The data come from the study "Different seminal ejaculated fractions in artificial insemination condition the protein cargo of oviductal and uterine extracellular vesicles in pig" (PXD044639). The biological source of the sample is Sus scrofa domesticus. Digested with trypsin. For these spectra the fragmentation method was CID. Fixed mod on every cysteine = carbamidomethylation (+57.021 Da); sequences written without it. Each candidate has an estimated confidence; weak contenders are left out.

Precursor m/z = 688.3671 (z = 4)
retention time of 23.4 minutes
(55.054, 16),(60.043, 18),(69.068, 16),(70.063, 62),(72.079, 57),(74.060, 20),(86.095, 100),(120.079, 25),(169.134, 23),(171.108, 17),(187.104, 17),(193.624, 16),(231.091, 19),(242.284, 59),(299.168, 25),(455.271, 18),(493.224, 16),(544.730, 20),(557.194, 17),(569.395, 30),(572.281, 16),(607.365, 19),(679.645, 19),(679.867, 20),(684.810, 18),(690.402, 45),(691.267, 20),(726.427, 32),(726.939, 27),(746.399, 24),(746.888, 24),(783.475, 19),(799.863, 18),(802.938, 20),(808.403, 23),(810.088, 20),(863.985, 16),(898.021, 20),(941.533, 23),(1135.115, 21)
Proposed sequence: IGESAAGSPVSTELGQVLIEISSIHKK (prob. 60%)
Neutral mass: 2749.439 Da
Explained peaks: immonium P 70.06, immonium V 72.08, y1++ 74.06, immonium L/I 86.10, y13++ 726.43, y16++ 898.02, y8 941.53